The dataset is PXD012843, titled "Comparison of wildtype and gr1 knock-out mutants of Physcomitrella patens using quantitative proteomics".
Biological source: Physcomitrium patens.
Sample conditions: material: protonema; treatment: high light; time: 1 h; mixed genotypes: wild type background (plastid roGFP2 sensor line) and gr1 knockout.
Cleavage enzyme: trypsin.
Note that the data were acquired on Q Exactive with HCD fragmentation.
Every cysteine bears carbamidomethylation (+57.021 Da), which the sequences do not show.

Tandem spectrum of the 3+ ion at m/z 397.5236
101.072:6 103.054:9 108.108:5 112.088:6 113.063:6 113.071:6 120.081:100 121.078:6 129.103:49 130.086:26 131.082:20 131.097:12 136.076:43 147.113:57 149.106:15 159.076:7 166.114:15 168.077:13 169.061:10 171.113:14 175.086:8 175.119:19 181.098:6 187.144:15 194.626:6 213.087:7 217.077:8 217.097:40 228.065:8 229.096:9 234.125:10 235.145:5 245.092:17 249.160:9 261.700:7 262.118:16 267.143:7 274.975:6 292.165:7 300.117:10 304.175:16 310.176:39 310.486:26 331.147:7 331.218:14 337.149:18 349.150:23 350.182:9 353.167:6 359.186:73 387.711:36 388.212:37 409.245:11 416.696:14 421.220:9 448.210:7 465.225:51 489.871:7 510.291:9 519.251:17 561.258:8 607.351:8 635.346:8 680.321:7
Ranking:
1) FNPDSPSDRR	0.99
Mods: none
Chemical formula: C49H75N17O18
Calculated mass: 1189.5476 Da
Precursor error: +1.2 ppm
Share of listed intensity explained: 35%
Source protein: Dolichyl-diphosphooligosaccharide--protein glycosyltransferase 48 kDa subunit (LOC112276933, A9SFI1)
Residues: 27-36
Organism: Physcomitrium patens
Measured neutral mass: 1189.549 Da
Order not fixed by the main ion series: F1-N2, S5-P6, S7-D8
Assigned peaks:
101.072 6 none
103.054 9 none
108.108 5 none
112.088 6 R-NH3 immonium
113.063 6 none
113.071 6 none
120.081 100 F immonium
121.078 6 none
129.103 49 none
130.086 26 none
131.082 20 none
131.097 12 none
136.076 43 none
147.113 57 none
149.106 15 none
159.076 7 none
166.114 15 y2++
168.077 13 none
169.061 10 none
171.113 14 none
175.086 8 none
175.119 19 y1
181.098 6 none
187.144 15 none
194.626 6 none
213.087 7 none
217.077 8 none
217.097 40 none
228.065 8 none
229.096 9 none
234.125 10 a2
235.145 5 none
245.092 17 b2-NH3
249.160 9 none
261.700 7 none
262.118 16 b2
267.143 7 y4++
274.975 6 none
292.165 7 none
300.117 10 internal-PDS
304.175 16 none
310.176 39 none
310.486 26 y8+++
331.147 7 none
331.218 14 y2
337.149 18 none
349.150 23 none
350.182 9 y6-H2O++
353.167 6 none
359.186 73 y6++
387.711 36 none
388.212 37 none
409.245 11 none
416.696 14 y7++
421.220 9 none
448.210 7 none
465.225 51 y8++
489.871 7 none
510.291 9 none
519.251 17 none
561.258 8 none
607.351 8 none
635.346 8 none
680.321 7 none